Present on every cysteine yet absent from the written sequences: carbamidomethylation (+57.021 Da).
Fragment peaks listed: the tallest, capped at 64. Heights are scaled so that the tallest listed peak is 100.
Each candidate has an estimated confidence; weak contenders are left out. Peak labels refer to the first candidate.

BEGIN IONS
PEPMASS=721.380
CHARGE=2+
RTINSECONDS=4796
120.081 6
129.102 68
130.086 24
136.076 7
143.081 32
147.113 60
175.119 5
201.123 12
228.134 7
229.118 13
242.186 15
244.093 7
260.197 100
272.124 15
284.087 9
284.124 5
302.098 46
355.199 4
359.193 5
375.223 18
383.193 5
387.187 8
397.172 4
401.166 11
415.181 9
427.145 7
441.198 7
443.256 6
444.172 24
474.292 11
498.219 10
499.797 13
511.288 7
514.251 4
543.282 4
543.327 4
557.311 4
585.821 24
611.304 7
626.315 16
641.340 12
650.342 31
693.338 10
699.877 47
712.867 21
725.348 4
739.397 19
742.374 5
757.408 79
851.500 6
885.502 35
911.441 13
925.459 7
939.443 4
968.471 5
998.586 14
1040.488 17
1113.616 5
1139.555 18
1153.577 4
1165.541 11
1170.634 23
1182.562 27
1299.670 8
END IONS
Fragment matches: 147.113 y1, 260.197 y2, 375.223 y3, 474.292 y4, 757.408 y7, 885.502 y8, 443.256 y8^2, 998.586 y9, 499.797 y9^2, 1113.616 y10, 557.311 y10^2, 1170.634 y11, 585.821 y11^2, 1299.670 y12, 650.342 y12^2, 143.081 b1, 272.124 b2, 444.172 b4, 742.374 b7, 968.471 b9, 1182.562 b11, 129.102 y1-18, 130.086 y1-17, 242.186 y2-18, 739.397 y7-18, 641.340 y12-18^2, 725.348 b7-17, 1165.541 b11-17, 712.867 prec-17^2, 201.123 int(DL-28), 229.118 int(DL), 284.087 int(EGD-18), 284.124 int(GPE), 302.098 int(EGD), 383.193 int(GPEV), 415.181 int(EGDL), 441.198 int(PEVD)
Proposed peptide: (carb)-VEGDLKGPEVDIK
Posterior probability: 0.45
Could also be: (carb)-VEGDLKGPEVDLK (prob. 0.45)
The I/L forms fit the peaks equally well.

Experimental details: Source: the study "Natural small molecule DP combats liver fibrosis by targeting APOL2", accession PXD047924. Sample from Homo sapiens. Experimental condition: strain: LX-2; material: hepatic stellate cells (live-cell labeling); comparison: 10 µM DP-PT probe versus no-probe control. Peptides were generated by digestion with trypsin. Spectra from Q Exactive, fragmentation method HCD.